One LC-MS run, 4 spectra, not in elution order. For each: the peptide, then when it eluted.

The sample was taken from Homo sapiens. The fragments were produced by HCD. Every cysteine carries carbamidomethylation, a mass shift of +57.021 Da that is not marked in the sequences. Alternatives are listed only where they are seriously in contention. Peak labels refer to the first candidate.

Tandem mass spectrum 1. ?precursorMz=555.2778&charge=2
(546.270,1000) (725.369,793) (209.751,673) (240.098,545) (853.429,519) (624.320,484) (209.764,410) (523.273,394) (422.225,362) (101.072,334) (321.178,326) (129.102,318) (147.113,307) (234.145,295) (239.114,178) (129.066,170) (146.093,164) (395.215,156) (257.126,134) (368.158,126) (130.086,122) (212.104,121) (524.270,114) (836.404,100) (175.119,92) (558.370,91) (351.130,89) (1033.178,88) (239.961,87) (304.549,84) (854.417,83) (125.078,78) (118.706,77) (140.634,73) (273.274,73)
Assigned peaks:
546.270	parent-H2O^2
725.369	y7
240.098	b2-NH3
853.429	y8
624.320	y6
523.273	y5
422.225	y4
101.072	a1
321.178	y3
129.102	y1-H2O
147.113	y1
234.145	y2
239.114	b2-H2O
257.126	b2
368.158	b3-NH3
130.086	y1-NH3
836.404	y8-NH3
Proposed peptide: QQQTTTTSSK
Certainty: almost certain, 99%
RT: 6.5 min

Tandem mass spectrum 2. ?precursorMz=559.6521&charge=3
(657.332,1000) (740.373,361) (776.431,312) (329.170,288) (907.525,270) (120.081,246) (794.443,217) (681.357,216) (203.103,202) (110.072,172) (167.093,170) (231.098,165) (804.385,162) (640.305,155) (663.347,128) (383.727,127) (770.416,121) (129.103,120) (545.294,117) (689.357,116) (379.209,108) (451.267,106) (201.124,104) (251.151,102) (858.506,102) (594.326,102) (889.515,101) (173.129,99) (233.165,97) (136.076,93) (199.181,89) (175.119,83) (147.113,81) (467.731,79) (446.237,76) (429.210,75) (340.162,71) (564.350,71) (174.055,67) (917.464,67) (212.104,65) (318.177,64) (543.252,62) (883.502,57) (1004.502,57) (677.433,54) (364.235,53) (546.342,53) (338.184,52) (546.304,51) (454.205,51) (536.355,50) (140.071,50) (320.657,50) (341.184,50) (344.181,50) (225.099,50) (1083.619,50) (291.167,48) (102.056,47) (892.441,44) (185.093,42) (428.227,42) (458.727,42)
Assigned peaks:
657.332	y6
776.431	b7-H2O
329.170	y6^2
907.525	b8
794.443	b7
681.357	b6
203.103	a2
110.072	imm. H
231.098	b2
640.305	y6-NH3
663.347	b6-H2O
770.416	y7
129.103	y1-H2O
451.267	internal-IIHS
201.124	internal-SI
251.151	internal-IH
594.326	b5
889.515	b8-H2O
173.129	internal-SI-CO
147.113	y1
446.237	y4
429.210	y4-NH3
340.162	internal-PNQ
212.104	internal-PN
318.177	y3
543.252	y5-NH3
883.502	y8
364.235	internal-IIH
338.184	internal-IHS
454.205	internal-PNQN
320.657	y6-NH3^2
341.184	b6^2
344.181	b3
225.099	internal-HS
1083.619	y10
102.056	imm. E
428.227	y4-H2O
Proposed peptide: TEIIHSILLPNQNGK
Certainty: almost certain, 99%
RT: 107.0 min

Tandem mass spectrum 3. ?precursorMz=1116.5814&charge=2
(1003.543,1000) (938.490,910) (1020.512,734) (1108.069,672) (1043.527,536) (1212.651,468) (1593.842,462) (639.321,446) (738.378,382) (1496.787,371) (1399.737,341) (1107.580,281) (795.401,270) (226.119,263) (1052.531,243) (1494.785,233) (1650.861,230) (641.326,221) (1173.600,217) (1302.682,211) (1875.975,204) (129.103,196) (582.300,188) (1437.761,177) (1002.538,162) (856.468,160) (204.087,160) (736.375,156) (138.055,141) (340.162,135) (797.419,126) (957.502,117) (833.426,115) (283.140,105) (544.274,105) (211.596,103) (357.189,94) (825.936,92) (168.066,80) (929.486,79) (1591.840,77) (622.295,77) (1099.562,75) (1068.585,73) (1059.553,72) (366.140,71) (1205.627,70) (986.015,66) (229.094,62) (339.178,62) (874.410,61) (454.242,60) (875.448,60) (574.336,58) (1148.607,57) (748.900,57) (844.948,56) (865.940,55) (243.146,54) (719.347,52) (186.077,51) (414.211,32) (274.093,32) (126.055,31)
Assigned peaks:
938.490	y19^2
1020.512	y10
1108.069	parent-NH3^2
1043.527	b22^2
1212.651	b13
1593.842	y16
639.321	b7
738.378	y7
1496.787	y15
1399.737	y14
1107.580	parent-H2O^2
795.401	y8
226.119	internal-PQ
1494.785	b16
1650.861	y17
641.326	y6
1302.682	y13
1875.975	y19
129.103	y1-H2O
582.300	b6
1437.761	b15
1002.538	y20^2
736.375	b8
340.162	b4-NH3
797.419	y16^2
957.502	b20^2
833.426	b9
283.140	internal-PQG
544.274	y5
357.189	b4
825.936	y17^2
929.486	y19-H2O^2
1591.840	b17
622.295	b7-NH3
1059.553	y21^2
1205.627	y12
986.015	b21^2
229.094	b3
339.178	b4-H2O
454.242	b5
574.336	internal-PPPPGK
1148.607	y11
748.900	y15^2
844.948	b18^2
243.146	internal-NK
719.347	b8-NH3
Proposed peptide: GGNKPQGPPPPGKPQGPPPQGDK
Certainty: almost certain, 99%
RT: 36.9 min

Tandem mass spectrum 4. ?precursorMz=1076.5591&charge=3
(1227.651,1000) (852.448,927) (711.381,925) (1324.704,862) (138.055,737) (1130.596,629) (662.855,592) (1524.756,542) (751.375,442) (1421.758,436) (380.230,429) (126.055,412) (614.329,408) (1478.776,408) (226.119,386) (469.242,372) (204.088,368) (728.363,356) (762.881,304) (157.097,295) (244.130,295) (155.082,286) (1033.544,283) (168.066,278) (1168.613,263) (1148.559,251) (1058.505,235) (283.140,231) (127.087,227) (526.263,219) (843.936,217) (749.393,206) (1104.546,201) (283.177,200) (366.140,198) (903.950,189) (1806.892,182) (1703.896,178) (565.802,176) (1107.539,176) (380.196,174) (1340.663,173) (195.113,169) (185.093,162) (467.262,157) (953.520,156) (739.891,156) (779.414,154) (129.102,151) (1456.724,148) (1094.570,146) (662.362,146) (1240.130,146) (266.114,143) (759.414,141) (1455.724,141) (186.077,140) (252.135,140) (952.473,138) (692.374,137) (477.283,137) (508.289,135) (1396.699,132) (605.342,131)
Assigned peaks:
1227.651	y12
852.448	y17^2
711.381	y14^2
1324.704	y13
1130.596	y11
662.855	y13^2
1524.756	b16
751.375	y7
1421.758	y14
380.230	internal-PPGK
614.329	y12^2
1478.776	y15
226.119	internal-PQ
469.242	y4
762.881	b16^2
157.097	a2
155.082	internal-PG
1033.544	y10
1168.613	b12
283.140	internal-PQG
127.087	internal-PG-CO
526.263	y5
843.936	y17-NH3^2
749.393	b8
283.177	internal-PGK
903.950	b19^2
1806.892	b19
1703.896	y17
565.802	y11^2
380.196	internal-PQGP
195.113	internal-PP
185.093	b2
467.262	b5
739.891	y15^2
1240.130	y25^2
252.135	internal-PPG
952.473	b20^2
692.374	b7
477.283	internal-PPGKP
508.289	internal-PGKPQ
1396.699	b15
605.342	internal-PPGKPQ
Proposed peptide: SPPGKPQGPPPQGGNQPQGPPPPPGKPQGPPQQ
Certainty: highly likely, 90%
RT: 62.5 min